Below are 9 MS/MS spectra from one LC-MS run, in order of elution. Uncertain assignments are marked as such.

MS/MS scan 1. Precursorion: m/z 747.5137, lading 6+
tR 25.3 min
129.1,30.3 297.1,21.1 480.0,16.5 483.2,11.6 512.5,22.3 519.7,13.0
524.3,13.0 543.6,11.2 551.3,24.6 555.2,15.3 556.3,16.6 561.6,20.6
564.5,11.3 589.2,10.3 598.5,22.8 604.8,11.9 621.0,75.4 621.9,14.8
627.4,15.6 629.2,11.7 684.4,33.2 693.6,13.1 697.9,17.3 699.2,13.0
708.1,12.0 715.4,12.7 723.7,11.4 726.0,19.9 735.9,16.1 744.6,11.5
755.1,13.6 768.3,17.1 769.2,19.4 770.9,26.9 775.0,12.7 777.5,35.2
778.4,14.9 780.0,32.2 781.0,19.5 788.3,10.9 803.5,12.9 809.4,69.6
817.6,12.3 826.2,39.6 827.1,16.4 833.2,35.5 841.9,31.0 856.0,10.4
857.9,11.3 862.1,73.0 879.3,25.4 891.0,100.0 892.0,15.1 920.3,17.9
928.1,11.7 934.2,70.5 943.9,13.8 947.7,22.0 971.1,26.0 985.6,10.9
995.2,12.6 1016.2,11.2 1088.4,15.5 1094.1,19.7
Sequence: unknown

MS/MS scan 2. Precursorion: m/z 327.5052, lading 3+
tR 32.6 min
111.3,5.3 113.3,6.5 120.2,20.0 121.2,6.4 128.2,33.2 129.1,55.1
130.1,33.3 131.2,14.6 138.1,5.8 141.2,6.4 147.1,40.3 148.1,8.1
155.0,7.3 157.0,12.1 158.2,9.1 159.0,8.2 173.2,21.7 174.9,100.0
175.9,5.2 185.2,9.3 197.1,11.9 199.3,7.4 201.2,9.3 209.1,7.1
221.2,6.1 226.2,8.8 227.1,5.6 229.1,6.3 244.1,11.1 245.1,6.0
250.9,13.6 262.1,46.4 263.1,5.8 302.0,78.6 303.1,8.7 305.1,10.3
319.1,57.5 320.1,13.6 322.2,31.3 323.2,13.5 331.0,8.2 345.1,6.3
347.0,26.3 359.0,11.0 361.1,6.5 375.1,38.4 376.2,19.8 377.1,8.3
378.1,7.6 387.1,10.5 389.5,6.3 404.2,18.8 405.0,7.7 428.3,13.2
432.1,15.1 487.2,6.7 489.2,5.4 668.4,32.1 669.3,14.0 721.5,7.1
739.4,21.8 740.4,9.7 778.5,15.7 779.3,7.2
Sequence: not identified

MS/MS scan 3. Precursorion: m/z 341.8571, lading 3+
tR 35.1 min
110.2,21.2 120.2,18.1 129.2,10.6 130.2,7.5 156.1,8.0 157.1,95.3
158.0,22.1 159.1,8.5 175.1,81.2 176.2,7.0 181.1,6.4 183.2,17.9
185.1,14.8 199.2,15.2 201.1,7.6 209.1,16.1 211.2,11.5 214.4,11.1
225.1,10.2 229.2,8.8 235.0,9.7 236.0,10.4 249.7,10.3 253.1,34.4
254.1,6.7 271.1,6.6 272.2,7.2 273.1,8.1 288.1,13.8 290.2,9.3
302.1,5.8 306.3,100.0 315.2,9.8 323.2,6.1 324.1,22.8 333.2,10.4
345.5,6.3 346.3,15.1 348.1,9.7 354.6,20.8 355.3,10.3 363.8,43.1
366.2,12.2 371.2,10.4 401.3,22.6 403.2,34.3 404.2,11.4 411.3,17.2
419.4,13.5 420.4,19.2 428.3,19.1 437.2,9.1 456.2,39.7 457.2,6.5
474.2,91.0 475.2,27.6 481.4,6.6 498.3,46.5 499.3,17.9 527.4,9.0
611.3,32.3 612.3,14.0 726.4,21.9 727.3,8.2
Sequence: ALIDHALDR
Confidence in the match: very high, 98%
Mods: none | Formula: C44H74N14O14 | Cleavages seen: 7 of 8
Fragment annotation: 175.1 = y1; 290.2 = y2; 403.2 = y3; 474.2 = y4; 611.3 = y5; 306.3 = y5++; 726.4 = y6; 363.8 = y6++; 420.4 = y7++; 185.1 = b2; 272.2 = y2-H2O; 273.1 = y2-NH3; 302.1 = b6-H2O++; 157.1 = a2 or y1-H2O; 404.2 = y3 isotope; 475.2 = y4 isotope; 612.3 = y5 isotope; 727.3 = y6 isotope

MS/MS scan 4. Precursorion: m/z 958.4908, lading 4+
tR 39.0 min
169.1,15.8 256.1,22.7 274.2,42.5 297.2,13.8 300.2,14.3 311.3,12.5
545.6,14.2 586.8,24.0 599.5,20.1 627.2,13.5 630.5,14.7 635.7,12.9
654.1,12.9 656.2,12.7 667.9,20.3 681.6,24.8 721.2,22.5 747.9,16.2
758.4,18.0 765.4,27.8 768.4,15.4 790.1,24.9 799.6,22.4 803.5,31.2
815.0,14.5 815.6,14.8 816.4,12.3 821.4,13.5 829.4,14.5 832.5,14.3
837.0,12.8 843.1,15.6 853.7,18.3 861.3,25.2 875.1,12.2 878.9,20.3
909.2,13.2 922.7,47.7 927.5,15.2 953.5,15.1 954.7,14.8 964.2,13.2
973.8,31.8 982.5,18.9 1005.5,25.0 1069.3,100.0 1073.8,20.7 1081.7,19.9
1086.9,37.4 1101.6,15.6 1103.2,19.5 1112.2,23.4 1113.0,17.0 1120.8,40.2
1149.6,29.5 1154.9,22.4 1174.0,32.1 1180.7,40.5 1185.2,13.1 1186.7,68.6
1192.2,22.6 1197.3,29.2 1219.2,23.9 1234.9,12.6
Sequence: unassigned

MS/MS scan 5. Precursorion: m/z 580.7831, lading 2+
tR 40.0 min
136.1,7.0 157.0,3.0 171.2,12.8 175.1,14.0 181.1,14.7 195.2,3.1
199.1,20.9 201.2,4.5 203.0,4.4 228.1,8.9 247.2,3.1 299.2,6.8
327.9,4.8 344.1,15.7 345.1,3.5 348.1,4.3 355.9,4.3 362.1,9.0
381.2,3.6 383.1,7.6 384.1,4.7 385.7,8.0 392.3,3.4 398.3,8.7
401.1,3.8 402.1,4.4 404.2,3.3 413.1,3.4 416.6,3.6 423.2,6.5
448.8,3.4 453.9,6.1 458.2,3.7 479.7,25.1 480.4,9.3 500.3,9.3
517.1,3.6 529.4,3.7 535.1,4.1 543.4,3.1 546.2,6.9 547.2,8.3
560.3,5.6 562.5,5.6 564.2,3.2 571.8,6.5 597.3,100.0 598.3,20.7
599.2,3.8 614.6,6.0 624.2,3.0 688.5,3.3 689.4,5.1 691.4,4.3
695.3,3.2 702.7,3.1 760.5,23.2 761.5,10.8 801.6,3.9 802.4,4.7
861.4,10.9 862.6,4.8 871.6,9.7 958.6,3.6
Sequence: SDPTYPPLDR
Confidence in the match: very high, 98%
Mods: none | Formula: C51H77N13O18 | Cleavages seen: 5 of 9
Fragment annotation: 500.3 = y4; 597.3 = y5; 299.2 = y5++; 760.5 = y6; 861.4 = y7; 958.6 = y8; 479.7 = y8++; 203.0 = b2; 401.1 = b4; 564.2 = b5; 383.1 = b4-H2O; 546.2 = b5-H2O; 175.1 = y1 or a2; 571.8 = prec-H2O++; 136.1 = imm. Y; 598.3 = y5 isotope; 761.5 = y6 isotope; 862.6 = y7 isotope

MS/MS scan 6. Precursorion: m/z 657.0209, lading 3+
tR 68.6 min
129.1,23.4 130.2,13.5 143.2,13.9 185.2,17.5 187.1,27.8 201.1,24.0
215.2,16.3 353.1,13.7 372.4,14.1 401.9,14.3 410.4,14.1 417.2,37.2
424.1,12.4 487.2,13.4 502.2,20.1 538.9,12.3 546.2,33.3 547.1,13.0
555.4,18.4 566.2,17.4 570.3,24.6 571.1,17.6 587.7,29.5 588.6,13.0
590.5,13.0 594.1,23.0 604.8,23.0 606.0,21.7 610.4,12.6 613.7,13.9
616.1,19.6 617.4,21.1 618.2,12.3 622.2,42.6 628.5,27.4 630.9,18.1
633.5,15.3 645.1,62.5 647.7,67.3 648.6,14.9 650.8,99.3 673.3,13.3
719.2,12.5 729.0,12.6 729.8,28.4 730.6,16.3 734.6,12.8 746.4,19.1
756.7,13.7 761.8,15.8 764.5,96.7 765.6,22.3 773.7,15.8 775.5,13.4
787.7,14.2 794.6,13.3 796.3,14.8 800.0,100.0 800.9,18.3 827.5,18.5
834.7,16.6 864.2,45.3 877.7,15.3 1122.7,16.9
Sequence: ELQAAVDRLSGVIAEGAGGR
Confidence in the match: very high, 98%
Mods: none | Formula: C82H141N27O29 | Cleavages seen: 9 of 19
Fragment annotation: 417.2 = y5; 546.2 = y6; 617.4 = y7; 487.2 = y11++; 622.2 = y13++; 729.0 = y15++; 764.5 = y16++; 800.0 = y17++; 864.2 = y18++; 353.1 = b3-H2O; 424.1 = b4-H2O; 215.2 = a2 or y2-NH3; 547.1 = y6 isotope

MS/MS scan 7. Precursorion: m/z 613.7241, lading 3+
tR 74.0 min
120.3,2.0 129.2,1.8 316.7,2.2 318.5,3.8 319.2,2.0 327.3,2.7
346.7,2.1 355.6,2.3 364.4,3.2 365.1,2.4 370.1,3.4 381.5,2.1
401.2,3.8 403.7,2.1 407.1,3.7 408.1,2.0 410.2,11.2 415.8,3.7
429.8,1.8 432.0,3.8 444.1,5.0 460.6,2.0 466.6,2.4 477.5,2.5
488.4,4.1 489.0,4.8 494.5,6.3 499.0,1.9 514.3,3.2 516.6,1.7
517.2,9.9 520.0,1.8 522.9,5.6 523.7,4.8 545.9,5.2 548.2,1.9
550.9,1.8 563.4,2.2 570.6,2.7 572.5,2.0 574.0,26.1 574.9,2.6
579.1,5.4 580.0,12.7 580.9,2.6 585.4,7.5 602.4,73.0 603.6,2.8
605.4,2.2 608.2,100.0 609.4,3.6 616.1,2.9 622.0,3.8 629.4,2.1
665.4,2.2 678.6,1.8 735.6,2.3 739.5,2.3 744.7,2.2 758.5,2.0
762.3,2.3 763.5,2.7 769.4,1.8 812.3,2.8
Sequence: no confident match

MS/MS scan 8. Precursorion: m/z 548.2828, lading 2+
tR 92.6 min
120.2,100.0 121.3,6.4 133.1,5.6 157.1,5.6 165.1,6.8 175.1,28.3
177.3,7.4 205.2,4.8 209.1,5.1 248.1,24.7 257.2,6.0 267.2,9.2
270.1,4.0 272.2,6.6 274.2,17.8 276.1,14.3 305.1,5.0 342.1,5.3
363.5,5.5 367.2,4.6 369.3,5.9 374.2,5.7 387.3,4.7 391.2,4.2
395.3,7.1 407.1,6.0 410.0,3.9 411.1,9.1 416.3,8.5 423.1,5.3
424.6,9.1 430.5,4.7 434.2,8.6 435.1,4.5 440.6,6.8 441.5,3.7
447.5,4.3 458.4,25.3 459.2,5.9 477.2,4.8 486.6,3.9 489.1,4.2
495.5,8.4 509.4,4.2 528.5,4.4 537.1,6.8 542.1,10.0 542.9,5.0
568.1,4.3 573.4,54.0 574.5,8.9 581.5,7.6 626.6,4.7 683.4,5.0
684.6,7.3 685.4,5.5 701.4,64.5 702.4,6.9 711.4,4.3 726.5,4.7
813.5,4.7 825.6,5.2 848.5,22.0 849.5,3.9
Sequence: FGAPDPAPAPR
Confidence in the match: low, 55%
Close rivals: something unlisted (low, 45%)
Fragment annotation: 175.1 = y1; 272.2 = y2; 411.1 = y8++; 205.2 = b2; 276.1 = b3; 248.1 = a3

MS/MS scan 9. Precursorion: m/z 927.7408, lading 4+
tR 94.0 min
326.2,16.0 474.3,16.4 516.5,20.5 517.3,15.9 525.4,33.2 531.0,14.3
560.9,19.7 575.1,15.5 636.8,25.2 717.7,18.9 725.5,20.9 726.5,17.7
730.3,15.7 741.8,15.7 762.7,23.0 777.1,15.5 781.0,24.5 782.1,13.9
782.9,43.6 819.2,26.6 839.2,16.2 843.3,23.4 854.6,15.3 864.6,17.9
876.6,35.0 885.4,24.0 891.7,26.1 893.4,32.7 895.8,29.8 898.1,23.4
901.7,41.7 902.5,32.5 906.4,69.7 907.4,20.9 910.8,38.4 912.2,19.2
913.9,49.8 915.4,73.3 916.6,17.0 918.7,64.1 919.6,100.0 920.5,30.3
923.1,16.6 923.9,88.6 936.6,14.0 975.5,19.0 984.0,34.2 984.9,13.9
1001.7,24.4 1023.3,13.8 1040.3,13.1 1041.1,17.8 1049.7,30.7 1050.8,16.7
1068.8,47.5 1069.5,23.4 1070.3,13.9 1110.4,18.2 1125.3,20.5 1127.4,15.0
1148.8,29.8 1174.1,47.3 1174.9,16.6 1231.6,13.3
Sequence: GGEVGAHILSGAVVDPLGLDTLLPEWRDDPDRPLK
Confidence in the match: high, 90%
Mods: none | Formula: C165H263N45O52 | Cleavages seen: 11 of 34
Fragment annotation: 725.5 = y6; 819.2 = y13++; 1040.3 = y17++; 1068.8 = y18++; 1125.3 = y19++; 1174.1 = y20++; 782.9 = y20+++; 1231.6 = y21++; 910.8 = y24+++; 1049.7 = b12; 525.4 = b12++; 575.1 = b13++; 730.3 = b16++; 918.7 = b27+++; 1050.8 = b12 isotope

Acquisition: Species sampled: Methylorubrum extorquens PA1. The sample: strain: PA1; material: bacterial cells; setting: in planta (Arabidopsis thaliana phyllosphere). Digestion: trypsin. Run on Orbitrap Fusion, fragmented with HCD. Fragments were measured at unit resolution, so match them within 0.5 m/z.